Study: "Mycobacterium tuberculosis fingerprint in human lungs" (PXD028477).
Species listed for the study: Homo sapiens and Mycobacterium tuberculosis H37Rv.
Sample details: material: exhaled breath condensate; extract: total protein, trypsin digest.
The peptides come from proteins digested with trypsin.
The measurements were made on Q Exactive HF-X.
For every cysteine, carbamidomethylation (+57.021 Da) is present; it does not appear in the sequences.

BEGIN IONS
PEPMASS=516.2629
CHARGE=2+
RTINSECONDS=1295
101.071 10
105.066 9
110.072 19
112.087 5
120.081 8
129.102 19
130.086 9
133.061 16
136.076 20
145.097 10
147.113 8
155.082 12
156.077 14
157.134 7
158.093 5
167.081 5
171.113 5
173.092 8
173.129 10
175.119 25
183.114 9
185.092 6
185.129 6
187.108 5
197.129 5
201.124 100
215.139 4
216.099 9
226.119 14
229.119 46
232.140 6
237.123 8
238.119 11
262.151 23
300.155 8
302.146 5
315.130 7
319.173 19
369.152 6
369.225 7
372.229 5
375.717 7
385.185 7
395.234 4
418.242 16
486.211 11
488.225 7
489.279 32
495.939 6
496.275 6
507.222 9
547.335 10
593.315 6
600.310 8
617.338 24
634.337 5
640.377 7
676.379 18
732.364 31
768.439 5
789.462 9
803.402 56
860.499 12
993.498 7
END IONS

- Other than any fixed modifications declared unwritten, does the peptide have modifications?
  No, nothing to report.

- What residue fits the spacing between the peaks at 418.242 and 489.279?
  The gap amounts to 71.037; the matching residue is alanine (A) at residue mass 71.037.

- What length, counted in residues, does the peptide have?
  10 residues.

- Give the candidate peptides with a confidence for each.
  DLADQAVSGR (fairly high)

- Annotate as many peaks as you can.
  * 201.124 = a2
* 803.402 = y8
* 229.119 = b2
* 489.279 = y5
* 732.364 = y7
* 175.119 = y1
* 617.338 = y6
* 319.173 = y3
* 418.242 = y4
* 101.071 = immonium Q
* 300.155 = b3
* 600.310 = y6-NH3
* 315.130 = int ADQ
* 157.134 = int LA-CO
* 232.140 = y2
* 185.129 = int LA
* 187.108 = int VS
* 171.113 = int AV
* 158.093 = y1-NH3
* 112.087 = immonium R-NH3
* 302.146 = y3-NH3